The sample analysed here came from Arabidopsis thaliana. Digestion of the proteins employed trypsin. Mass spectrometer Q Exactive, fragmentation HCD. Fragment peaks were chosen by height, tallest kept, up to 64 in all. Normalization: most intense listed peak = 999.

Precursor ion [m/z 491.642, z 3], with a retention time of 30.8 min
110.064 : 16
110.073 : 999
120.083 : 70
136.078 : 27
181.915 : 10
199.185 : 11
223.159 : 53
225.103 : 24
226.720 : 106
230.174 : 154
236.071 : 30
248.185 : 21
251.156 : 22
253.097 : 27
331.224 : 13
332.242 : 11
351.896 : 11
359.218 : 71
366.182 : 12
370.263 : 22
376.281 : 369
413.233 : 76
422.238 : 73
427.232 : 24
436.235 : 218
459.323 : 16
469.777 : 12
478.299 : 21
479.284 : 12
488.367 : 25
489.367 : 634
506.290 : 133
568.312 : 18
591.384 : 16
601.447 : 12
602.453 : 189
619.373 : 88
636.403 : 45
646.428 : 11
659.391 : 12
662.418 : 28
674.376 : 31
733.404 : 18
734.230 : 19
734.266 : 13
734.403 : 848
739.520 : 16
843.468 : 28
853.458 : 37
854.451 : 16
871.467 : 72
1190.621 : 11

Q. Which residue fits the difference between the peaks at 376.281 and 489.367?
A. The spacing of 113.086 matches leucine or isoleucine (L/I), whose residue mass is 113.084.

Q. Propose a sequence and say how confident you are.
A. [+229.1629]-EFLDHIIK[+229.1629]
Confidence: 99%

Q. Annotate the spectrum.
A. [(110.073, "Imm-H"), (120.083, "Imm-F"), (223.159, "internal HI-CO"), (225.103, "internal DH-CO"), (230.174, "tag ion"), (251.156, "internal HI"), (253.097, "internal DH"), (331.224, "a1"), (359.218, "b1"), (366.182, "internal LDH"), (370.263, "y4^2"), (376.281, "y1"), (427.232, "b5-H2O^2"), (436.235, "b5^2"), (478.299, "a2"), (489.367, "y2"), (506.290, "b2"), (591.384, "a3"), (602.453, "y3"), (619.373, "b3"), (734.403, "b4"), (739.520, "y4"), (843.468, "a5"), (853.458, "b5-H2O"), (854.451, "b5-H2O isotope"), (871.467, "b5")]

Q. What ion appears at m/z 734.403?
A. The ion observed at m/z 734.403 is b4. It represents the first 4 residues (EFLD), charge 1+.

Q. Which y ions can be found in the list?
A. y1, y2, y3 and y4.

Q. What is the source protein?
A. Coatomer subunit beta-1 (At4g31480, Q9SV21), residues 864 to 871; the same sequence is also encoded elsewhere (other genes: 2).